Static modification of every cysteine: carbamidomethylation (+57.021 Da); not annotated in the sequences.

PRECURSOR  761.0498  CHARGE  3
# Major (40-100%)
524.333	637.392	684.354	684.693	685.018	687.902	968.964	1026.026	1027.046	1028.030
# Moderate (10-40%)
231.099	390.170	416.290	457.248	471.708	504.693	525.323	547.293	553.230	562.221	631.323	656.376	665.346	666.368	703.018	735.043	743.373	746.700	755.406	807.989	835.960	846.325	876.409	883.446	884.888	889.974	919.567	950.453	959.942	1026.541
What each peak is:
| m/z | ion |
|---|---|
| 416.29 | y4 |
| 919.57 | y9 |
| 524.33 | y10^2 +K |
| 637.39 | y12^2 +PE |
| 687.90 | y13^2 +T |
| 1026.03 | y19^2 |
| 684.35 | y19^3 |
| 231.10 | b2 +TE |
| 504.69 | b9^2 |
| 553.23 | b10^2 +P |
| 968.96 | b18^2 |
| 959.94 | b18-18^2 |
| 684.69 | y19^3+i |
Putative peptide: TEGESCKN[Deamidated]TPEKGYLAVAVVK
Match confidence: 0.75
Other contenders: another sequence or form - 0.25

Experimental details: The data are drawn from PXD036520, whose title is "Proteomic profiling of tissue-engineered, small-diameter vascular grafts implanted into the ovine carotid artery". Source species: Ovis aries. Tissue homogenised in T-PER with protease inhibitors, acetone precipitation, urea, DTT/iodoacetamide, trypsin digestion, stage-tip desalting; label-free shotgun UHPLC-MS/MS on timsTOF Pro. enzyme=trypsin. Spectra were acquired on timsTOF Pro.